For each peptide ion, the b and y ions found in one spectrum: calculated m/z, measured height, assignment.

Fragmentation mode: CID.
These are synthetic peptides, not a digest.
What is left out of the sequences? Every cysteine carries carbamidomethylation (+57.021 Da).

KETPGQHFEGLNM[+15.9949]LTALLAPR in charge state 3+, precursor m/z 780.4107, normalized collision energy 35
[257.137,1] b5^2+
[258.145,2] b2
[272.172,9] y2
[285.192,4] y5^2+
[321.166,1] b6^2+
[343.209,17] y3
[359.193,8] b3
[371.235,3] y7^2+
[389.696,3] b7^2+
[456.245,23] b4
[456.293,23] y4
[463.230,3] b8^2+
[501.294,3] y9^2+
[513.267,3] b5
[527.751,10] b9^2+
[556.262,7] b10^2+
[558.316,4] y10^2+
[569.377,25] y5
[612.804,20] b11^2+
[640.414,39] y6
[641.325,21] b6
[643.368,4] y12^2+
[669.826,100] b12^2+
[707.890,13] y13^2+
[741.462,65] y7
[743.343,48] b13^2+
[799.885,24] b14^2+
[849.953,23] y15^2+
[850.409,37] b15^2+
[854.546,36] y8
[885.928,32] b16^2+
[913.983,8] y16^2+
[925.453,15] b8
[942.470,34] b17^2+
[942.493,34] y17^2+
[991.020,32] y18^2+
[999.012,38] b18^2+
[1001.581,16] y9
[1034.530,34] b19^2+
[1041.544,21] y19^2+
[1054.495,7] b9
[1083.057,4] b20^2+
[1106.065,11] y20^2+
[1111.517,6] b10
[1115.624,12] y10
[1224.601,7] b11
[1228.708,3] y11
[1285.730,7] y12
[1338.644,2] b12
[1414.772,3] y13
[1485.679,1] b13
[1561.841,1] y14
[1770.848,1] b16
[1826.958,1] y16
[1883.980,1] y17

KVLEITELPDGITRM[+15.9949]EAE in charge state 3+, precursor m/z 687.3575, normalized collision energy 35
[219.098,3] y2
[228.171,1] b2
[292.194,1] b5^2+
[326.142,1] y5^2+
[341.255,1] b3
[348.140,1] y3
[376.666,1] y6^2+
[407.239,1] b7^2+
[433.208,1] y7^2+
[461.719,1] y8^2+
[463.781,4] b8^2+
[470.297,1] b4
[495.176,4] y4
[512.308,4] b9^2+
[567.758,21] y10^2+
[569.821,1] b10^2+
[583.381,5] b5
[598.332,4] b11^2+
[624.300,4] y11^2+
[651.277,7] y5
[654.874,8] b12^2+
[688.822,1] y12^2+
[705.398,5] b13^2+
[739.346,6] y13^2+
[752.324,12] y6
[783.448,7] b14^2+
[795.888,2] y14^2+
[813.472,8] b7
[856.966,8] b15^2+
[860.409,1] y15^2+
[865.408,2] y7
[921.487,44] b16^2+
[922.430,10] y8
[926.556,20] b8
[957.006,100] b17^2+
[966.485,7] y17^2+
[1023.608,1] b9
[1037.457,2] y9
[1134.510,5] y10
[1138.635,1] b10
[1195.657,1] b11
[1247.594,1] y11
[1308.741,1] b12
[1376.636,1] y12
[1409.789,1] b13

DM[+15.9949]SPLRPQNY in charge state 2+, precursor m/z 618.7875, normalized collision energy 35
[182.081,2] y1
[263.070,11] b2
[296.124,6] y2
[339.172,1] y5^2+
[350.102,10] b3
[358.673,1] b6^2+
[407.200,1] b7^2+
[424.183,1] y3
[444.240,2] y7^2+
[447.154,1] b4
[471.229,1] b8^2+
[487.756,3] y8^2+
[521.235,97] y4
[528.251,48] b9^2+
[560.238,9] b5
[561.274,4] y9^2+
[677.337,16] y5
[716.340,100] b6
[790.421,1] y6
[813.392,1] b7
[887.473,24] y7
[941.451,15] b8
[974.505,18] y8
[1055.494,1] b9

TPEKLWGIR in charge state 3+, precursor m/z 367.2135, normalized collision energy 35
[144.605,1] y2^2+
[173.116,1] y3^2+
[175.119,4] y1
[199.108,8] b2
[266.156,4] y4^2+
[285.168,2] b5^2+
[288.203,5] y2
[322.698,5] y5^2+
[328.150,5] b3
[345.224,30] y3
[378.208,6] b6^2+
[451.266,31] y7^2+
[456.245,4] b4
[463.261,1] b8^2+
[499.793,100] y8^2+
[531.304,8] y4
[569.329,2] b5
[644.388,5] y5
[755.409,1] b6
[772.483,1] y6
[812.430,1] b7
[901.525,1] y7

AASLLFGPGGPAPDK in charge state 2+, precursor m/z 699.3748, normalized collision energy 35
[230.114,1] b3
[262.140,2] y2
[343.198,5] b4
[359.193,35] y3
[398.203,1] y9^2+
[430.230,1] y4
[456.282,21] b5
[527.282,6] y5
[528.280,3] y11^2+
[584.304,12] y6
[584.822,12] y12^2+
[603.350,35] b6
[628.338,15] y13^2+
[641.325,1] y7
[660.372,19] b7
[663.856,1] y14^2+
[738.378,46] y8
[757.424,1] b8
[795.400,100] y9
[814.446,6] b9
[871.467,5] b10
[942.468,85] y10
[968.520,1] b11
[1039.557,43] b12
[1055.552,20] y11
[1136.610,1] b13
[1168.636,1] y12
[1251.637,4] b14
[1255.668,1] y13

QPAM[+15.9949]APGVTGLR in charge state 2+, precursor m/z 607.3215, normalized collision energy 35
[175.119,2] y1
[226.119,1] b2
[288.203,1] y2
[297.156,1] b3
[301.685,1] y6^2+
[345.224,11] y3
[350.211,1] y7^2+
[385.730,1] y8^2+
[444.191,1] b4
[446.272,26] y4
[459.247,5] y9^2+
[494.766,30] y10^2+
[515.228,3] b5
[543.292,4] y11^2+
[545.341,2] y5
[602.362,2] y6
[612.281,1] b6
[699.415,100] y7
[768.371,1] b8
[770.452,29] y8
[869.419,1] b9
[917.487,2] y9
[926.440,1] b10
[988.524,3] y10
[1039.524,1] b11

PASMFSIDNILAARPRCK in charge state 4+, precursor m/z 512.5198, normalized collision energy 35
[147.113,1] y1
[155.086,1] y3^3+
[169.097,3] b2
[187.437,1] y4^3+
[232.126,1] y3^2+
[239.471,1] y5^3+
[256.129,4] b3
[263.150,2] y6^3+
[307.143,1] y2
[324.524,1] y8^3+
[358.703,16] y5^2+
[362.218,3] y9^3+
[387.170,7] b4
[394.221,4] y6^2+
[400.233,4] y10^3+
[429.740,21] y7^2+
[438.575,14] y11^3+
[463.245,6] y3
[476.270,19] y12^3+
[486.282,100] y8^2+
[505.280,10] y13^3+
[534.238,12] b5
[542.824,19] y9^2+
[554.303,5] y14^3+
[560.297,2] y4
[599.846,42] y10^2+
[621.270,33] b6
[626.994,12] y16^3+
[634.322,3] b17^3+
[657.359,94] y11^2+
[713.901,13] y12^2+
[716.398,5] y5
[734.354,4] b7
[744.387,1] b14^2+
[757.417,9] y13^2+
[787.436,1] y6
[849.381,4] b8
[858.473,1] y7
[896.471,1] y15^2+
[939.987,1] y16^2+
[963.424,7] b9
[1076.508,1] b10

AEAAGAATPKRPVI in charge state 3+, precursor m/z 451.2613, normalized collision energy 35
[132.102,1] y1
[201.087,78] b2
[272.124,20] b3
[306.713,1] y5^2+
[328.223,2] y3
[343.161,11] b4
[355.240,1] y6^2+
[400.183,1] b5
[405.763,2] y7^2+
[434.730,1] b10^2+
[441.282,3] y8^2+
[471.220,1] b6
[476.801,6] y9^2+
[484.324,1] y4
[505.311,100] y10^2+
[512.780,1] b11^2+
[540.830,79] y11^2+
[561.307,1] b12^2+
[576.348,14] y12^2+
[610.841,1] b13^2+
[612.419,1] y5
[640.870,16] y13^2+
[643.305,1] b8
[709.472,1] y6
[810.520,1] y7
[881.557,1] y8
[1009.615,1] y10

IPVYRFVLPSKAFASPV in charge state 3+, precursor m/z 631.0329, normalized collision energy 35
[211.144,3] b2
[215.139,34] y2
[302.171,7] y3
[310.213,2] b3
[315.192,1] b5^2+
[360.208,2] y7^2+
[373.208,1] y4
[388.726,4] b6^2+
[438.261,51] b7^2+
[473.276,2] b4
[494.803,24] b8^2+
[508.792,7] y10^2+
[520.277,1] y5
[543.329,3] b9^2+
[558.327,1] y11^2+
[591.314,1] y6
[650.892,2] b11^2+
[686.411,3] b12^2+
[709.911,2] y13^2+
[719.409,2] y7
[759.945,8] b13^2+
[776.445,2] b6
[791.443,22] y14^2+
[795.464,21] b14^2+
[806.441,6] y8
[840.977,100] y15^2+
[875.514,66] b7
[887.506,2] b16^2+
[889.504,72] y16^2+
[903.493,83] y9
[988.598,79] b8
[1016.578,8] y10
[1085.651,1] b9
[1115.646,1] y11
[1172.683,1] b10
[1262.714,1] y12
[1300.778,1] b11

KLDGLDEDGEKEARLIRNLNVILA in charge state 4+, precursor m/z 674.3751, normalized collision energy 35
[203.139,7] y2
[207.621,1] b4^2+
[242.186,1] b2
[264.163,1] b5^2+
[316.223,1] y3
[321.676,1] b6^2+
[357.213,5] b3
[386.198,1] b7^2+
[414.235,2] b4
[415.292,1] y4
[432.282,1] y11^3+
[443.711,1] b8^2+
[467.556,1] b13^3+
[472.222,8] b9^2+
[498.975,4] y13^3+
[513.327,1] y9^2+
[519.590,1] b14^3+
[527.319,4] b5
[529.334,1] y5
[536.743,6] b10^2+
[541.674,1] y14^3+
[557.285,2] b15^3+
[584.688,3] y15^3+
[594.979,1] b16^3+
[642.346,23] b6
[642.419,23] y6
[647.013,5] b17^3+
[647.919,18] y11^2+
[665.312,3] b12^2+
[683.438,11] y12^2+
[685.027,6] b18^3+
[685.052,6] y18^3+
[723.394,1] y19^3+
[747.959,9] y13^2+
[756.461,1] y7
[760.736,8] b20^3+
[761.089,8] y20^3+
[771.388,7] b7
[778.881,4] b14^2+
[793.759,100] b21^3+
[812.007,3] y14^2+
[818.438,19] y22^3+
[831.454,1] b22^3+
[856.133,45] y23^3+
[876.528,1] y15^2+
[886.415,15] b8
[891.965,1] b16^2+
[905.039,2] y16^2+
[912.562,1] y8
[943.437,1] b9
[962.552,1] y17^2+
[970.016,1] b17^2+
[1025.647,1] y9
[1027.037,1] b18^2+
[1027.074,1] y18^2+
[1072.479,2] b10
[1083.579,1] b19^2+
[1084.587,1] y19^2+
[1138.731,1] y10
[1140.601,1] b20^2+
[1141.129,1] y20^2+
[1190.135,4] b21^2+
[1200.574,1] b11
[1294.832,1] y11
[1329.617,1] b12
[1494.911,1] y13

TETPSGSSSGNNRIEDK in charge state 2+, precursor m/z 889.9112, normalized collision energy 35
[262.140,3] y2
[332.145,2] b3
[391.182,2] y3
[429.198,1] b4
[473.241,1] y8^2+
[504.266,3] y4
[516.230,1] b5
[560.273,1] y10^2+
[573.251,1] b6
[603.789,1] y11^2+
[632.300,5] y12^2+
[660.284,8] b7
[660.367,8] y5
[675.816,6] y13^2+
[694.824,1] b14^2+
[724.342,99] y14^2+
[747.316,1] b8
[759.345,1] b15^2+
[774.866,100] y15^2+
[816.858,15] b16^2+
[834.348,1] b9
[839.387,2] y16^2+
[945.475,6] y8
[1005.412,1] b11
[1032.507,6] y9
[1119.455,10] b12
[1119.539,10] y10
[1206.571,5] y11
[1263.592,7] y12
[1275.556,5] b13
[1350.624,4] y13
[1388.640,5] b14
[1447.677,12] y14
[1517.683,14] b15
[1548.725,2] y15
[1632.710,9] b16
[1677.767,1] y16

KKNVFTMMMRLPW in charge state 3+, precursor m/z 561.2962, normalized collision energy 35
[186.124,2] b3^2+
[205.097,10] y1
[257.197,2] b2
[302.150,68] y2
[309.192,4] b5^2+
[359.716,8] b6^2+
[371.240,3] b3
[415.234,17] y3
[417.212,48] y6^2+
[425.236,24] b7^2+
[470.309,10] b4
[482.732,34] y7^2+
[490.756,21] b8^2+
[533.256,10] y8^2+
[571.335,38] y4
[606.790,4] y9^2+
[617.377,19] b5
[656.324,3] y10^2+
[702.376,100] y5
[713.346,1] y11^2+
[718.425,18] b6
[777.393,11] y12^2+
[833.416,74] y6
[849.465,17] b7
[964.457,17] y7
[980.506,3] b8
[1065.504,6] y8
[1111.546,1] b9
[1212.573,1] y9
[1311.641,1] y10

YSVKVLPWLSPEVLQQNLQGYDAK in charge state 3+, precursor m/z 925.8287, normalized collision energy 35
[333.177,19] y3
[341.164,4] y6^2+
[350.171,2] b3
[394.239,1] b7^2+
[478.266,2] b4
[487.279,1] b8^2+
[496.240,9] y4
[518.757,2] y9^2+
[543.821,2] b9^2+
[553.262,62] y5
[577.334,4] b5
[582.786,5] y10^2+
[587.337,2] b10^2+
[635.863,1] b11^2+
[639.328,7] y11^2+
[681.320,28] y6
[688.862,2] y12^2+
[690.419,48] b6
[700.385,6] b12^2+
[749.919,26] b13^2+
[787.471,1] b7
[794.404,21] y7
[801.910,77] y14^2+
[806.461,25] b14^2+
[845.426,44] y15^2+
[870.490,19] b15^2+
[901.968,6] y16^2+
[908.447,56] y8
[934.519,4] b16^2+
[973.551,10] b8
[991.541,20] b17^2+
[1036.506,40] y9
[1043.534,43] y18^2+
[1048.083,46] b18^2+
[1086.635,40] b9
[1100.076,4] y19^2+
[1112.112,95] b19^2+
[1140.623,19] b20^2+
[1149.610,5] y20^2+
[1164.564,40] y10
[1173.667,53] b10
[1213.658,26] y21^2+
[1222.155,100] b21^2+
[1277.648,26] y11
[1279.668,59] b22^2+
[1306.708,5] y23^2+
[1315.187,29] b23^2+
[1376.717,5] y12
[1399.762,5] b12
[1498.830,4] b13
[1505.759,1] y13
[1602.812,8] y14
[1611.915,5] b14
[1689.844,6] y15
[1739.973,2] b15
[1802.928,1] y16
[1989.008,1] y17

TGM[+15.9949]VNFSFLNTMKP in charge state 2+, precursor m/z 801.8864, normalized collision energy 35
[244.166,9] y2
[306.112,4] b3
[375.206,7] y3
[405.180,8] b4
[469.244,2] y8^2+
[476.254,21] y4
[519.223,11] b5
[590.297,34] y5
[599.800,2] y10^2+
[649.334,30] y11^2+
[666.292,38] b6
[703.381,29] y6
[722.852,16] y12^2+
[744.355,54] b13^2+
[751.363,23] y13^2+
[753.324,22] b7
[850.449,22] y7
[900.392,17] b8
[937.481,60] y8
[1013.476,31] b9
[1084.550,37] y9
[1127.519,24] b10
[1198.593,42] y10
[1228.567,24] b11
[1297.661,18] y11
[1359.607,100] b12
[1487.702,10] b13